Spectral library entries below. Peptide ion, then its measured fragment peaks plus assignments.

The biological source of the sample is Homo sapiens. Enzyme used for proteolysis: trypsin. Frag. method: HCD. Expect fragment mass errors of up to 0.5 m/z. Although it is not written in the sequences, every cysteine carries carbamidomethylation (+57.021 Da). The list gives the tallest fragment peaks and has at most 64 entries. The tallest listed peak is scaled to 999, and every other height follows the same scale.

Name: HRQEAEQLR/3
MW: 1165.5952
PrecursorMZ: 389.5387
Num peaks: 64
211.62 217
212.26 131
235.18 195
240.17 220
241.10 122
252.15 111
253.63 115
258.15 207
259.12 165
262.25 618
262.69 99
271.25 280 y2-NH3
276.15 564 b4++
276.70 212
277.19 538
285.17 111
288.22 683 y2
288.83 184
294.26 439 b2
295.12 115
297.84 155
308.26 139
311.67 300 b5++
312.19 205
329.17 107
362.21 110
381.20 149
382.19 103
386.27 191
387.20 220
398.27 147 y3-H2O
399.30 697 y3-NH3
400.34 117 y3-NH3 M+1
405.18 213
406.19 100
414.30 174
416.27 999 y3
417.37 132 y3 M+1
422.23 150 b3
440.37 118 b7++
506.26 110
506.91 140
510.33 142
515.24 217 y8++
515.75 155
519.30 140
523.35 215
527.28 436
528.35 239
534.33 223
545.37 871 y4
546.32 130 y4 M+1
551.31 506 b4
552.29 140 b4 M+1
594.34 136
616.41 601 y5
617.48 148 y5 M+1
622.39 189 b5
623.31 120
723.39 141
727.51 153
742.35 100
745.47 171 y6
751.43 285 b6
Est. probability: 0.99

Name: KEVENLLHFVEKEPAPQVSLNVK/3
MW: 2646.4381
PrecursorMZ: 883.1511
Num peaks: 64
210.04 500
212.13 131
226.13 446
228.16 153 y2-H2O
240.16 640 b2-H2O
241.13 158
246.21 275 y2
258.11 211 b2
322.21 128
325.22 203
329.12 185
339.11 137
339.44 132
343.22 130 y3-NH3
360.21 297 y3
387.15 144
394.29 223 y7++
434.30 115
442.73 183
456.41 168
460.30 147
468.26 130 b4-H2O
482.26 133 b8++
493.12 121
553.28 127
560.33 406 y5
641.53 116
659.44 244 y6
660.63 125 y6 M+1
678.33 160
685.38 149 a6
690.35 113
698.34 203
740.19 113
747.40 203
752.51 153
770.29 139
780.38 142
789.41 261 b13-H2O++
789.79 162
798.41 149 b13++
807.42 170
809.45 140 b7-NH3
817.19 121
826.53 550 b7
827.39 121 b7 M+1
853.43 116
860.47 196
865.51 190
866.64 117
885.62 175
895.47 203
906.66 179
952.60 118
963.52 159 b8
1003.44 124
1035.63 124 y10-NH3 or b18-H2O++
1052.68 999 y10
1053.09 121
1053.68 289
1092.53 161
1110.64 280 b9
1163.54 122
1181.75 163 y11
Est. probability: 0.99

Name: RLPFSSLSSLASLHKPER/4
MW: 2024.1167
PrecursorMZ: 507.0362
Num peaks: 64
201.19 553 y3++
210.14 187
211.14 194
212.13 100
229.12 154
244.23 156
262.11 126
265.08 275
266.16 148
270.25 859 b2
279.15 306
288.15 186
296.18 112
305.22 111
323.14 130
327.21 139
335.66 135
359.17 117
379.24 186
384.25 129 y3-NH3
401.31 658 y3
402.29 149 y3 M+1
433.86 168 y7++
443.23 243
457.16 175
469.27 241
469.80 157
479.19 105
486.32 183 a4
489.26 229
514.36 441 b4
515.39 156 b4 M+1
525.84 210 y9++
526.29 151
529.39 486 y4
530.25 134 y4 M+1
569.31 244
569.78 153
583.35 366 b5-H2O
584.37 234
601.35 277 b5
602.38 114 b5 M+1
612.81 616 y11++
613.36 387
613.91 112
660.50 386
665.32 106
666.32 599 y5
667.35 214 y5 M+1
668.42 117
670.46 730 b6-H2O
671.40 267
688.49 999 b6
689.43 410 b6 M+1
757.54 382
771.52 117
773.51 148 a7
779.47 192 y6
801.46 141 b7
809.40 111
866.51 322 y7
867.49 207 y7 M+1
937.60 337 y8
938.58 162 y8 M+1
Est. probability: 0.99